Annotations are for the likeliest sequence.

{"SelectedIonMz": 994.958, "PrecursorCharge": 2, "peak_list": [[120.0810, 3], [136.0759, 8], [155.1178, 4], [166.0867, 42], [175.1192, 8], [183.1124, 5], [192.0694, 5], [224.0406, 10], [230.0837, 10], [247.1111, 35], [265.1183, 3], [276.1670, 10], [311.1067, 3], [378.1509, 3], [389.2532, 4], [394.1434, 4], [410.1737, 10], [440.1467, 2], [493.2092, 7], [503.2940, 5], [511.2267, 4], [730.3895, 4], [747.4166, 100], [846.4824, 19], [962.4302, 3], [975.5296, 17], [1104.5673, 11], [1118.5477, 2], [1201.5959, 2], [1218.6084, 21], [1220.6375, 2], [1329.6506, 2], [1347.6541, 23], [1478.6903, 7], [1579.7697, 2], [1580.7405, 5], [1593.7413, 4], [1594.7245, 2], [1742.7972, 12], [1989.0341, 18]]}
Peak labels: y1 +R = 175.1192, y2 +T = 276.1670, y3 +I = 389.2532, y4 +N = 503.2940, y6 +PF = 747.4166, y7 +V = 846.4824, y8 +E = 975.5296, y9 +E = 1104.5673, y10 +N = 1218.6084, y11 +E = 1347.6541, y12 +M = 1478.6903, y14 +YT = 1742.7972, b2 +VM(ox) = 247.1111, b3 +Y = 410.1737, b4 +T = 511.2267, y6-NH3 = 730.3895, y10-NH3 = 1201.5959, y11-H2O = 1329.6506, b2-CH4SO = 183.1124, b4-H2O = 493.2092, internal YT = 265.1183, internal M(ox)Y = 311.1067, immonium F = 120.0810, immonium Y = 136.0759
Suggested sequence: VM(ox)YTMENEEVPFNITR [99%]
Formula: C86H133N21O29S2; Cleavages seen: 13 of 15; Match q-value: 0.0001; From protein: GTPase Obg (obg, P20964); Residues: 347-362; Organism: Bacillus subtilis; Precursor neutral mass: 1987.901 Da; Order not shown by the fragments: V1-M2, P11-F12

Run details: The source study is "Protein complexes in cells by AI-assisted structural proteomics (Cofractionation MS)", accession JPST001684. organism=Bacillus subtilis subsp. subtilis str. 168. Sample conditions: strain: 168. Enzyme used for proteolysis: trypsin. Spectra were acquired on Q Exactive.